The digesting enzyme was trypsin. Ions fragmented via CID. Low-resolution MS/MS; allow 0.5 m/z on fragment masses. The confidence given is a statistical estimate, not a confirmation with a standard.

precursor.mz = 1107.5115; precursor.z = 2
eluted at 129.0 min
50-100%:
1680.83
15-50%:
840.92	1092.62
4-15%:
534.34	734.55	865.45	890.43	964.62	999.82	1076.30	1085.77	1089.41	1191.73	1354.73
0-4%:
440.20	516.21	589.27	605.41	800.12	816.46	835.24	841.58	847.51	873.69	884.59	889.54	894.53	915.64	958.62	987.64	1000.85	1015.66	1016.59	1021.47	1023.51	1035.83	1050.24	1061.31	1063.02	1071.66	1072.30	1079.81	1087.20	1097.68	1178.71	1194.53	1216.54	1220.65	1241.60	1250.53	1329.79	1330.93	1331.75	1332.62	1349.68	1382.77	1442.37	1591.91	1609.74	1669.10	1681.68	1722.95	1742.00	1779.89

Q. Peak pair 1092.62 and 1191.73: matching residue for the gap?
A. A residue mass of 99.07, that of valine (V), matches the observed gap of 99.11.

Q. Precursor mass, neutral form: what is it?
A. Mass (neutral) 2213.008 Da, computed as (m/z − 1.00728) × 2.

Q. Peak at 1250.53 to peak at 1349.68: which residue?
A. The difference is 99.15, which corresponds to valine (V), residue mass 99.07.

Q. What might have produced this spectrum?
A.
- ATMMVPNDYVGAVMELC[Carbamidomethyl]QGK (0.99)

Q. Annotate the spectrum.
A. 534.34 [b5], 605.41 [y5], 734.55 [y6], 840.92 [y15^2+], 847.51 [y7-H2O], 865.45 [y7], 964.62 [y8], 1023.51 [b9], 1092.62 [y10], 1191.73 [y11], 1250.53 [b12], 1332.62 [b13-NH3], 1349.68 [b13], 1354.73 [y12], 1591.91 [b15-H2O], 1609.74 [b15], 1680.83 [y15], 1681.68 [y15 M+1], 1722.95 [b16], 1779.89 [y16]

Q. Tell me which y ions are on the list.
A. y5, y6, y7, y8, y10, y11, y12, y15 and y16.